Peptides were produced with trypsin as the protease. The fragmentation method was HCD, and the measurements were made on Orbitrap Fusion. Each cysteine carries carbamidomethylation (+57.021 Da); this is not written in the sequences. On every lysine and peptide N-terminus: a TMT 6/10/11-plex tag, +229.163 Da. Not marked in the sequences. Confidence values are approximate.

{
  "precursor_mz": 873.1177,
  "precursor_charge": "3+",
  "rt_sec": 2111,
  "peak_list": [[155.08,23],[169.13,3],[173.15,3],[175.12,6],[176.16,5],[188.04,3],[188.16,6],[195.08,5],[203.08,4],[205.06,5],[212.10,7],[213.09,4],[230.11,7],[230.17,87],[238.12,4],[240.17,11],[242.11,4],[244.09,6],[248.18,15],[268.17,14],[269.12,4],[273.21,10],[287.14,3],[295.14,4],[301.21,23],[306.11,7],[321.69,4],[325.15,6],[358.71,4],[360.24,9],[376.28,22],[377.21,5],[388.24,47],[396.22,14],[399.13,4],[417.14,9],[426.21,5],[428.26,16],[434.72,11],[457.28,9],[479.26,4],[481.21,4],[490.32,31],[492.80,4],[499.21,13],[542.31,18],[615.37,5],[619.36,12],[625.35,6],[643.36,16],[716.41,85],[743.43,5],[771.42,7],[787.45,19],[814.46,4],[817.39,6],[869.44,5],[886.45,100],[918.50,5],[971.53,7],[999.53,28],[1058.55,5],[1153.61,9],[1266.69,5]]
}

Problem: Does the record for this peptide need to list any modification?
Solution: Reportable modification: yes; oxidation on M15.

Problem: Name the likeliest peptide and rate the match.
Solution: ASPGTQDLPGIQTGM[Oxidation]MAPENK
Match confidence: 95%

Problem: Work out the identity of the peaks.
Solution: 376.28 y1, 490.32 y2, 619.36 y3, 716.41 y4, 358.71 y4 2+, 787.45 y5, 918.50 y6, 301.21 b1, 388.24 b2, 542.31 b4, 643.36 b5, 771.42 b6, 886.45 b7, 999.53 b8, 1153.61 b10, 1266.69 b11, 1058.55 y8-CH4SO, 625.35 b5-H2O, 273.21 a1, 360.24 a2, 615.37 a5, 743.43 a6, 971.53 a8, 155.08 internal-PG, 203.08 internal-MA, 205.06 internal-GM[Oxidation], 212.10 internal-TQ-H2O, 230.11 internal-TQ, 242.11 internal-SPG, 244.09 internal-QD, 268.17 internal-LPG, 269.12 internal-GTQ-H2O, 287.14 internal-GTQ, 306.11 internal-TGM[Oxidation], 396.22 internal-PGIQ, 499.21 internal-PGTQD, 230.17 cleaved tag

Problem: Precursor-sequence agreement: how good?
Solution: m/z (calc) = 873.1170; error = +0.7 ppm.

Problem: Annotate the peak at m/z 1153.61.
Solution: m/z 1153.61, ion b10, the first 10 residues (ASPGTQDLPG), charge 1+.